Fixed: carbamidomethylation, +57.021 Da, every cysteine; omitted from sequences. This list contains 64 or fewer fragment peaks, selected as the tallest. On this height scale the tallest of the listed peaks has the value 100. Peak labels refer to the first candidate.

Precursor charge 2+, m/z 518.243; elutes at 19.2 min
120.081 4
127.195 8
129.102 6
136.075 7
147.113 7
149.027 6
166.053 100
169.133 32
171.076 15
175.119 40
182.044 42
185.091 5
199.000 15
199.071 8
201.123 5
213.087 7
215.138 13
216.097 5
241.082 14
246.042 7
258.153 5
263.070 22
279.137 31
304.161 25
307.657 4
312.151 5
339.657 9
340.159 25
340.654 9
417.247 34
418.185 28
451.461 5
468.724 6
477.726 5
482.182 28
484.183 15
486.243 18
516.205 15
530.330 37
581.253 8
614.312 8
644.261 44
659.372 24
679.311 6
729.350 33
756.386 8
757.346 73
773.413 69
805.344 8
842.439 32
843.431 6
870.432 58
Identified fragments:
- y1 +R, 175.119
- y2 +E, 304.161
- y3 +I, 417.247
- y4 +L, 530.330
- y5 +E, 659.372
- y6 +N, 773.413
- b2 +DM[+15.9949], 263.070
- y6-NH3, 756.386
- b2-CH4SO, 199.071
- precursor-CH4SO(2+), 486.243
Possible peptides: {"DM[+15.9949]NELIER": "99%"}
Modified residues: oxidation on M2
Explained intensity: 27%
Species: Stylophora pistillata
Neutral mass: 1034.471 Da
Residues whose order the peaks leave open: D1-M2

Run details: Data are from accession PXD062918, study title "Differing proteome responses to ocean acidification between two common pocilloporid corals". Sample source (organism): Stylophora pistillata. Recorded for this sample: material: whole body tissue; treatment: seawater pCO2 ~480 ppm (control); time: 62 days; medium: seawater at 28 C; method: Q Exactive HF, label-free. Enzymatic digestion was performed using trypsin. Fragmented using HCD.